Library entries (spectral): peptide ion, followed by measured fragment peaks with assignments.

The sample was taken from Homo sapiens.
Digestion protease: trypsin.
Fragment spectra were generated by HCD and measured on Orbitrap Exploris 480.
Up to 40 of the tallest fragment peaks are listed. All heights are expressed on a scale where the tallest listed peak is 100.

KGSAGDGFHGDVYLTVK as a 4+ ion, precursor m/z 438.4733
<peaks>
> (515.222, 100%) "b11^2+"
> (136.076, 96%) "immonium Y"
> (129.102, 33%) "y1-H2O"
> (147.113, 32%) "y1"
> (550.759, 26%)
> (347.229, 23%) "y3"
> (460.312, 22%) "y4"
> (564.756, 22%) "b12^2+"
> (173.128, 17%) "TV-CO internal"
> (130.086, 17%) "y1-NH3"
> (246.181, 15%) "y2"
> (506.711, 14%) "b11-NH3^2+"
> (120.081, 13%) "immonium F"
> (429.197, 9%) "b9^2+"
> (901.341, 9%)
> (720.331, 9%) "b8"
> (442.301, 8%) "y4-H2O"
> (272.171, 7%)
> (310.114, 6%) "HGD internal"
> (457.708, 5%) "b10^2+"
> (201.123, 5%) "TV internal"
> (632.294, 4%)
> (215.139, 4%) "LT internal"
> (344.192, 4%) "b4"
> (623.374, 3%) "y5"
> (249.160, 3%)
> (1029.440, 3%) "b11"
> (844.321, 3%)
> (357.213, 2%)
> (296.197, 2%)
> (686.252, 2%)
> (345.224, 2%)
> (646.287, 2%) "b13^2+"
> (702.327, 2%)
> (605.363, 2%) "y5-H2O"
> (857.391, 2%) "b9"
> (1000.413, 2%)
> (728.300, 2%)
> (712.343, 2%)
> (972.418, 1%)
</peaks>
ID confidence: 99%

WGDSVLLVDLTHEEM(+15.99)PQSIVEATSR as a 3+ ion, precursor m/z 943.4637
<peaks>
> (159.092, 100%) "immonium W"
> (1087.575, 76%) "y10"
> (130.065, 50%)
> (1212.673, 42%)
> (300.155, 38%) "VEA internal"
> (136.076, 38%)
> (1211.672, 33%)
> (862.465, 30%) "y8"
> (1086.542, 29%) "y19^2+ 13C"
> (997.494, 28%)
> (662.348, 28%) "y6"
> (1110.576, 27%) "y20-CH4SO^2+"
> (1029.993, 24%)
> (129.102, 24%)
> (1142.583, 23%) "y20^2+"
> (1054.037, 20%) "y19-CH4SO^2+"
> (947.959, 19%)
> (563.279, 19%) "y5"
> (342.108, 17%)
> (980.462, 16%)
> (359.135, 16%) "b3"
> (775.433, 16%) "y7"
> (1170.599, 16%)
> (434.234, 15%) "y4"
> (1086.032, 15%) "y19^2+"
> (1235.619, 15%) "y22^2+"
> (815.384, 15%) "y14^2+"
> (175.119, 15%) "y1"
> (120.080, 15%)
> (1299.654, 14%) "y12-CH4SO"
> (1492.698, 14%) "y13"
> (446.165, 13%) "b4"
> (244.109, 13%) "b2"
> (201.123, 12%) "SI internal"
> (244.166, 12%)
> (429.140, 12%)
> (1321.665, 12%) "y24^2+"
> (517.240, 11%)
> (227.082, 11%)
> (544.286, 11%) "y10^2+"
</peaks>
ID confidence: 99%